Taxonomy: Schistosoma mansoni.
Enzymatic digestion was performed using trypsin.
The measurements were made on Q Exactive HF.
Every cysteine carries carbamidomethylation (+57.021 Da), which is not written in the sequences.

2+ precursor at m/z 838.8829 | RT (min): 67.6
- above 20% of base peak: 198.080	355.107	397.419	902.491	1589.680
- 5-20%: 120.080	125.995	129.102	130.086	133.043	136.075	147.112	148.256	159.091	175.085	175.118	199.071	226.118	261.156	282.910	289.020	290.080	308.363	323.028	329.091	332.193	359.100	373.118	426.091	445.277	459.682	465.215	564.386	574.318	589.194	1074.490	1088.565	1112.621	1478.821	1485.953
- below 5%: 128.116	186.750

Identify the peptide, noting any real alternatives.
[Gln->pyro-Glu]-QTCESWSLQELANK [confident]

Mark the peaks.
y8 = 902.49 | b3-H2O = 355.11 | y1-H2O = 129.10 | y2 = 261.16 | y4 = 445.28 | y1 = 147.11 | y9 = 1088.57 | imm(C(cam)) = 133.04 | y3 = 332.19 | b5 = 589.19 | y5 = 574.32 | b3 = 373.12 | y1-NH3 = 130.09 | imm(W) = 159.09

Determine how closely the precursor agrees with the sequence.
From the calculated m/z, 838.8829, an error of 0.0 ppm follows.